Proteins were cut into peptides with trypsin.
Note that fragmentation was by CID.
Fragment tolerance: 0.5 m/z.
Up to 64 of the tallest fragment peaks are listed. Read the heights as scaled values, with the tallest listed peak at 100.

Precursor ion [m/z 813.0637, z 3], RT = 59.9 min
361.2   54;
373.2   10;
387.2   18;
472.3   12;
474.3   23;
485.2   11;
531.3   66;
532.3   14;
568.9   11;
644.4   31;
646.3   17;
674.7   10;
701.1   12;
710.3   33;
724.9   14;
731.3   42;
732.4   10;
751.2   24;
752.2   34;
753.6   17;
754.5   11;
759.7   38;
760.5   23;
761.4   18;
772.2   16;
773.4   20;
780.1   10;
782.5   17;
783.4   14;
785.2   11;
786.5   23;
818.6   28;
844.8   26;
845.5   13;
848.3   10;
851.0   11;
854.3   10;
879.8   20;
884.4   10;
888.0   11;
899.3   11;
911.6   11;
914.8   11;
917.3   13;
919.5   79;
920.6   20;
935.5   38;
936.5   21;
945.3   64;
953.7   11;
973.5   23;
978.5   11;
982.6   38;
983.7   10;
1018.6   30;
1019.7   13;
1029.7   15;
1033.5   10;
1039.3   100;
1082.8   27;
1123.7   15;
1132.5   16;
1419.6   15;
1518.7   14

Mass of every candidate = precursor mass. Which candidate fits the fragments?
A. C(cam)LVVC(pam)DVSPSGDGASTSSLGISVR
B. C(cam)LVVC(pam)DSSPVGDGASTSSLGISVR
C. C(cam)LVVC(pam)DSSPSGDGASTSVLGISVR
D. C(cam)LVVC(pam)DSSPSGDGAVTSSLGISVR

C(cam)LVVC(pam)DSSPSGDGAVTSSLGISVR, choice D. Series b and y, matched ions: 15 for A, 18 for B, 16 for C and 20 for D.

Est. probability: 0.90
Fragment assignments: 1039.3: b21²⁺, 919.5: y9, 531.3: y5, 361.2: y3, 731.3: y7, 759.7: b15²⁺, 982.6: b20²⁺, 935.5: b8, 752.2: y16²⁺, 710.3: b14²⁺, 644.4: y6, 1018.6: y10, 818.6: y8, 1082.8: y22²⁺ or b22²⁺, 474.3: y4, 786.5: y17-H2O²⁺, 973.5: b20-H2O²⁺, 936.5: b8 iso1, 920.6: y9 iso1, 646.3: b5 or b12²⁺, 1132.5: b23²⁺, 1419.6: b14, 532.3: y5 iso1, 1518.7: b15, 1019.7: y10 iso1, 917.3: b8-H2O, 472.3: b4, 1033.5: y21²⁺, 373.2: b3, 674.7: b13²⁺, 732.4: y7 iso1, 848.3: b7